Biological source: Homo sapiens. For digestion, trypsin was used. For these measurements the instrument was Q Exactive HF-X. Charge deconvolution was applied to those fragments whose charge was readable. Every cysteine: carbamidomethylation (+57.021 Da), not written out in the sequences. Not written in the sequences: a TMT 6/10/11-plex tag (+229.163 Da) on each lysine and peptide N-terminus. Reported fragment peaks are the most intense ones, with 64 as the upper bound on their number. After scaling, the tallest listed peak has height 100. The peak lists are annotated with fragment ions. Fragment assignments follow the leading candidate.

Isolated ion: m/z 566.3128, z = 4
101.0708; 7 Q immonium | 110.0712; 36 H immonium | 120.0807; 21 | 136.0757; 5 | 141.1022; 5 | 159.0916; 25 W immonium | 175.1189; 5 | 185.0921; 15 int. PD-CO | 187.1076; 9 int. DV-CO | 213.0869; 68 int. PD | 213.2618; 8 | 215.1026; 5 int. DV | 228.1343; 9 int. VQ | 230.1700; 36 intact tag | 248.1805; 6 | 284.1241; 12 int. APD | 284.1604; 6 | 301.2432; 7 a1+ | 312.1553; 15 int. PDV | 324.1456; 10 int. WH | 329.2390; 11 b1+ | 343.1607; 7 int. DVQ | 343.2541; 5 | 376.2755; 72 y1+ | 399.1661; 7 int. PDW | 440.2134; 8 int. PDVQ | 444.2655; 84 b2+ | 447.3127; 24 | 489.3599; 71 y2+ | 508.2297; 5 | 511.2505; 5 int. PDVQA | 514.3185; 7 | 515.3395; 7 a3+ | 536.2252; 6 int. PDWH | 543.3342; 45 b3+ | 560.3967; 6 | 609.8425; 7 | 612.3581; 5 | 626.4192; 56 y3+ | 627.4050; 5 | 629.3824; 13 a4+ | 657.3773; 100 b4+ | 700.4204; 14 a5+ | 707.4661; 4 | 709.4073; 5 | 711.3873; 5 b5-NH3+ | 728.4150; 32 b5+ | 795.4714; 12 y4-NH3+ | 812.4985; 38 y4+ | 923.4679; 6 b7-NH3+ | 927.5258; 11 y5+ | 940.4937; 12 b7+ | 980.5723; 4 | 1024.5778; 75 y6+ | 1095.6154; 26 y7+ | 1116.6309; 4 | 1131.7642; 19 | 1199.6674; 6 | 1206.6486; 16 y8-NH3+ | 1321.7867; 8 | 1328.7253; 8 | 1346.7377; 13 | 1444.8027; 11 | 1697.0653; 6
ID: VDVNAPDVQAPDWHLK [very strong, 99%]
PTMs: only the fixed ones; Formula: C97[13C]8H162N24[15N]2O29; Monoisotopic mass: 2261.2210 Da; Precursor mass error: +0.5 ppm; Intensity explained: 83%; Bonds covered: 13 of 15; Species: Homo sapiens; Neutral mass: 2261.222 Da; Residues whose order the peaks leave open: P6-D7, V8-Q9